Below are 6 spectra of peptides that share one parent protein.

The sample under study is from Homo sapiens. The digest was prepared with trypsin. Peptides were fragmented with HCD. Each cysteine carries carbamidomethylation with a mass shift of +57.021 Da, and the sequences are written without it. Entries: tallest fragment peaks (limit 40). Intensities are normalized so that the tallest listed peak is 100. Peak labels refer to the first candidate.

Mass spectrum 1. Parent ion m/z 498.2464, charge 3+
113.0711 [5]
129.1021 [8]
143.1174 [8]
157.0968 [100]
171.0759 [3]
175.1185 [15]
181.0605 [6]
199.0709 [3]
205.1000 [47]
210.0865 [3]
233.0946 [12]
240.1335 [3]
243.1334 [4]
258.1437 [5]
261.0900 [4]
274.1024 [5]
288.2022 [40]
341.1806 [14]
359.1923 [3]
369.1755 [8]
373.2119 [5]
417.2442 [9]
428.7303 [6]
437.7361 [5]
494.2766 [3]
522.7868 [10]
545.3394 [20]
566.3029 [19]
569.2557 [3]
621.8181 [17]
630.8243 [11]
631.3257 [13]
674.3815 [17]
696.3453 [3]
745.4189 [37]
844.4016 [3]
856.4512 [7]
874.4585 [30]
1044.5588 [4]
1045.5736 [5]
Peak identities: 175.1185 is y1 | 417.2442 is y3 | 545.3394 is y4 | 674.3815 is y5 | 745.4189 is y6 | 373.2119 is y6²⁺ | 874.4585 is y7 | 437.7361 is y7²⁺ | 494.2766 is y8²⁺ | 1044.5588 is y9 | 522.7868 is y9²⁺ | 566.3029 is y10²⁺ | 630.8243 is y11²⁺ | 696.3453 is y12²⁺ | 233.0946 is b2 | 856.4512 is y7-H2O | 428.7303 is y7-H2O²⁺ | 621.8181 is y11-H2O²⁺ | 205.1000 is a2 | 240.1335 is internal EK-H2O | 243.1334 is internal LE | 258.1437 is internal EK | 261.0900 is internal ME | 274.1024 is internal ESG | 631.3257 is y11²⁺ 13C
Best candidate: TMESGLEAEKLQ(+0.98)R [99%]

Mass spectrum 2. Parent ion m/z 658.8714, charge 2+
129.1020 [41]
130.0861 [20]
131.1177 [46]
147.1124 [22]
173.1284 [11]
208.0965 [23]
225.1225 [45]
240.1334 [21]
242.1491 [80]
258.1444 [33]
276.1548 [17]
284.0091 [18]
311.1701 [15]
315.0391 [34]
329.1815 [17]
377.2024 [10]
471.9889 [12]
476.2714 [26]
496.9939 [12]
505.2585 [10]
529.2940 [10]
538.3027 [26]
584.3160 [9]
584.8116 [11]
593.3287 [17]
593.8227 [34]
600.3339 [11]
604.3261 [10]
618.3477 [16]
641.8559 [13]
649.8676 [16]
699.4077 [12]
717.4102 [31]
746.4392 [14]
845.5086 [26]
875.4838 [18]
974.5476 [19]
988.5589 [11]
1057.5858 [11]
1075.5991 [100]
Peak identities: 147.1124 is y1 | 276.1548 is y2 | 476.2714 is y4 | 604.3261 is y5 | 717.4102 is y6 | 845.5086 is y7 | 974.5476 is y8 | 1075.5991 is y9 | 538.3027 is y9²⁺ | 242.1491 is b2 | 600.3339 is b5 | 129.1020 is y1-H2O | 130.0861 is y1-NH3 | 258.1444 is y2-H2O | 699.4077 is y6-H2O | 1057.5858 is y9-H2O | 529.2940 is y9-H2O²⁺ | 593.3287 is y10-H2O²⁺ | 593.8227 is y10-NH3²⁺ | 225.1225 is b2-NH3 | 649.8676 is p-H2O²⁺ | 311.1701 is internal LQS-H2O | 329.1815 is internal LQS
Best candidate: LQTEKLQSIEK [99%]

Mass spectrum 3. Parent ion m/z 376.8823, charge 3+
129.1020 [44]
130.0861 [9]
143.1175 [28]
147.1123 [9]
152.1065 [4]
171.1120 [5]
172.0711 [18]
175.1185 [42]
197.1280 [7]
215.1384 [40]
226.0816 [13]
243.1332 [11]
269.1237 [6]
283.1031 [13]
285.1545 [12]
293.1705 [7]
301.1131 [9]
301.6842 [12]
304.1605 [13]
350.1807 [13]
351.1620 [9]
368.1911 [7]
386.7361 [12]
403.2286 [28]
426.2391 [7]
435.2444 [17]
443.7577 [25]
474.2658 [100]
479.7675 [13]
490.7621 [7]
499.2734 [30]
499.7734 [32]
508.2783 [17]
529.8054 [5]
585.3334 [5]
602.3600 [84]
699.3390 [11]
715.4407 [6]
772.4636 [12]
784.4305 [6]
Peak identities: 175.1185 is y1 | 304.1605 is y2 | 403.2286 is y3 | 474.2658 is y4 | 602.3600 is y5 | 301.6842 is y5²⁺ | 715.4407 is y6 | 772.4636 is y7 | 386.7361 is y7²⁺ | 443.7577 is y8²⁺ | 508.2783 is y9²⁺ | 243.1332 is b2 | 585.3334 is y5-NH3 | 293.1705 is y5-NH3²⁺ | 435.2444 is y8-NH3²⁺ | 499.2734 is y9-H2O²⁺ | 215.1384 is a2 | 143.1175 is internal GI-CO | 171.1120 is internal GI | 172.0711 is internal NG | 283.1031 is internal ENG-H2O | 285.1545 is internal NGI | 301.1131 is internal ENG | 499.7734 is y9-H2O²⁺ 13C
Best candidate: LENGIKAVER [99%]

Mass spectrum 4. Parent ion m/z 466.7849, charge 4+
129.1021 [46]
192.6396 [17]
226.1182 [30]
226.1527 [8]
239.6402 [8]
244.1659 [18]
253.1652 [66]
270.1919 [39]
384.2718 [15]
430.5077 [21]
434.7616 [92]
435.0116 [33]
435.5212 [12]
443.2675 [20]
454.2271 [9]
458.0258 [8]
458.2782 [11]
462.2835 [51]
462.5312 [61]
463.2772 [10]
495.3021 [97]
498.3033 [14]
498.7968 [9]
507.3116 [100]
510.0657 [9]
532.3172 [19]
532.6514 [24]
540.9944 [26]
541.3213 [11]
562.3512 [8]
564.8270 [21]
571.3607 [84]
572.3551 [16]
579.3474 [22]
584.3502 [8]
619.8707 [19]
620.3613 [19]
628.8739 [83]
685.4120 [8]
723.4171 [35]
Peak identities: 244.1659 is y2 | 685.4120 is y5 | 507.3116 is y8²⁺ | 571.3607 is y9²⁺ | 628.8739 is y10²⁺ | 532.3172 is y13³⁺ | 584.3502 is y14³⁺ | 270.1919 is b2 | 495.3021 is b4 | 723.4171 is b6 | 540.9944 is b13³⁺ | 129.1021 is y1-H2O | 226.1527 is y2-H2O | 498.3033 is y8-H2O²⁺ | 498.7968 is y8-NH3²⁺ | 562.3512 is y9-H2O²⁺ | 619.8707 is y10-H2O²⁺ | 620.3613 is y10-NH3²⁺ | 253.1652 is b2-NH3 | 239.6402 is b4-NH3²⁺ | 462.2835 is p-H2O⁴⁺ | 462.5312 is p-NH3⁴⁺ | 226.1182 is internal PQ | 454.2271 is internal PQID | 532.6514 is y13³⁺ 13C
Best candidate: LRPQIDKSIKRREPK [99%]

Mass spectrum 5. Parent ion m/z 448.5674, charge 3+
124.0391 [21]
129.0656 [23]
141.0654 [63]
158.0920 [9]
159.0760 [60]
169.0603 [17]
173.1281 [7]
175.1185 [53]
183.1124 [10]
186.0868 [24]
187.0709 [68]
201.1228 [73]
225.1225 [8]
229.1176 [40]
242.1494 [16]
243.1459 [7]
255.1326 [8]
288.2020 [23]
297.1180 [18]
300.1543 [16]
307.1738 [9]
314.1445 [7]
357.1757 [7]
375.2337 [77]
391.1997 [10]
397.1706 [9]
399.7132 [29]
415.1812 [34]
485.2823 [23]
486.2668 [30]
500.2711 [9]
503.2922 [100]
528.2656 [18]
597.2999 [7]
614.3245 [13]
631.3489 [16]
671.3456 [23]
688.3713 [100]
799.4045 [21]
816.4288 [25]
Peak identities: 175.1185 is y1 | 288.2020 is y2 | 375.2337 is y3 | 503.2922 is y4 | 631.3489 is y5 | 688.3713 is y6 | 816.4288 is y7 | 187.0709 is b2 | 300.1543 is b3 | 415.1812 is b4 | 528.2656 is b5 | 158.0920 is y1-NH3 | 485.2823 is y4-H2O | 486.2668 is y4-NH3 | 243.1459 is y4-H2O²⁺ | 614.3245 is y5-NH3 | 307.1738 is y5-H2O²⁺ | 671.3456 is y6-NH3 | 799.4045 is y7-NH3 | 399.7132 is y7-H2O²⁺ | 169.0603 is b2-H2O | 397.1706 is b4-H2O | 159.0760 is a2 | 500.2711 is a5 | 173.1281 is internal SL-CO | 183.1124 is internal SL-H2O | 186.0868 is internal QG | 201.1228 is internal SL | 229.1176 is internal ID | 242.1494 is internal IQ | 314.1445 is internal QGQ | 357.1757 is internal DIQ
Best candidate: GEIDIQGQQSLR [99%]

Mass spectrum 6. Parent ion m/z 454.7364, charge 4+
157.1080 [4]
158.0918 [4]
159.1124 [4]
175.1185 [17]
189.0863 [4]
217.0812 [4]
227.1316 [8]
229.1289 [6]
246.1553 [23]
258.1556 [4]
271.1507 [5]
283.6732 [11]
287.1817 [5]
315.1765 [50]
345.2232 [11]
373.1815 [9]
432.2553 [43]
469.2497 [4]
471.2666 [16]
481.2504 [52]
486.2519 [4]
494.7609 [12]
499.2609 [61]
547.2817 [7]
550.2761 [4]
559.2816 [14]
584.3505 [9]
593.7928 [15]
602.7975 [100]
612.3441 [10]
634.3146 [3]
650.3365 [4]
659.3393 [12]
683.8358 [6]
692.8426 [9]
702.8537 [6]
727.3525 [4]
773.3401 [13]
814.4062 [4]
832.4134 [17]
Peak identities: 175.1185 is y1 | 246.1553 is y2 | 345.2232 is y3 | 432.2553 is y4 | 547.2817 is y5 | 634.3146 is y6 | 832.4134 is y8 | 494.7609 is y9²⁺ | 559.2816 is y10²⁺ | 602.7975 is y11²⁺ | 659.3393 is y12²⁺ | 702.8537 is y13²⁺ | 258.1556 is b2 | 315.1765 is b3 | 158.0918 is b3²⁺ | 499.2609 is b5 | 612.3441 is b6 | 692.8426 is b13²⁺ | 157.1080 is y1-H2O | 229.1289 is y2-NH3 | 814.4062 is y8-H2O | 486.2519 is y9-NH3²⁺ | 550.2761 is y10-H2O²⁺ | 593.7928 is y11-H2O²⁺ | 650.3365 is y12-H2O²⁺ | 481.2504 is b5-H2O | 683.8358 is b13-H2O²⁺ | 727.3525 is b14-H2O²⁺ | 287.1817 is a3 | 471.2666 is a5 | 584.3505 is a6 | 189.0863 is internal TS | 217.0812 is internal SE | 373.1815 is internal SER
Best candidate: RTGPSLSERPTSDSVAR [99%]

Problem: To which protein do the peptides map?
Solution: Ras association domain-containing protein 8 (RASSF8, Q8NHQ8).

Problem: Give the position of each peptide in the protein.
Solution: RTGPSLSERPTSDSVAR (79-95), LRPQIDKSIKRREPK (112-126), LQTEKLQSIEK (172-182), TMESGLEAEKLQR (267-279), GEIDIQGQQSLR (300-311), LENGIKAVER (312-321).

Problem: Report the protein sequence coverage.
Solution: Residues covered: 78; residues in the protein: 419; coverage: 19%.